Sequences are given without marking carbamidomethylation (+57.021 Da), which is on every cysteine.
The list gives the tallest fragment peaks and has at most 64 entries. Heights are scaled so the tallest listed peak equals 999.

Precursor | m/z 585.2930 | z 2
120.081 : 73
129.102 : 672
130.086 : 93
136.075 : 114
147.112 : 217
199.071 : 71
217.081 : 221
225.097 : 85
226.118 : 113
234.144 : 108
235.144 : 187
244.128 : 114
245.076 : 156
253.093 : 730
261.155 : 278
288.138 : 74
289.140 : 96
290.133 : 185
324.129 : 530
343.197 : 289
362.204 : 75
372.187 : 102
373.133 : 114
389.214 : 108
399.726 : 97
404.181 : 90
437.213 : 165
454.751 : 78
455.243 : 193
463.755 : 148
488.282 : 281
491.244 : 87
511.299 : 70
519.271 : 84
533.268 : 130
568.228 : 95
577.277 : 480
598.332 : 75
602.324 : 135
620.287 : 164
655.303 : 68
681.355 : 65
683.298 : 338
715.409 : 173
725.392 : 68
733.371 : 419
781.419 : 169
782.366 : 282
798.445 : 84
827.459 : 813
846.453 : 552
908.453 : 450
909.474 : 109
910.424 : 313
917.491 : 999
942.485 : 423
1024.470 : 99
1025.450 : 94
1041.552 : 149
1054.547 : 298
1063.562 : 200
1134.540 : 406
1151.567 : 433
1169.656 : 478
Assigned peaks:
y1	147.112
y2	234.144
y3	362.204
y4	491.244
y5	620.287
y6	733.371
y7	846.453
y8	917.491
y9	1054.547
b2	253.093
b3	324.129
b4	437.213
y1-H2O	129.102
y1-NH3	130.086
a2	225.097
First choice: DHALLEEQSK
Confidence in the match: 99%
Not ruled out: n/a
Mods: none | Formula: C49H80N14O19 | Monoisotopic mass: 1168.5724 Da | Precursor mass error: -0.8 ppm | Backbone bonds with an ion: 9 of 9 | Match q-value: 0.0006 | Protein: Alpha-actinin-4 (ACTN4, O43707) | Organism: Homo sapiens | Order not fixed by the main ion series: none

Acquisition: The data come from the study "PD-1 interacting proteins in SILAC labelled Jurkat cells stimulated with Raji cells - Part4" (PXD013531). Species sampled: Homo sapiens. Digestion protease: trypsin. What were the spectra measured on? Orbitrap Fusion Lumos. Processing: isotope clusters collapsed and converted to charge 1; other peaks left as measured.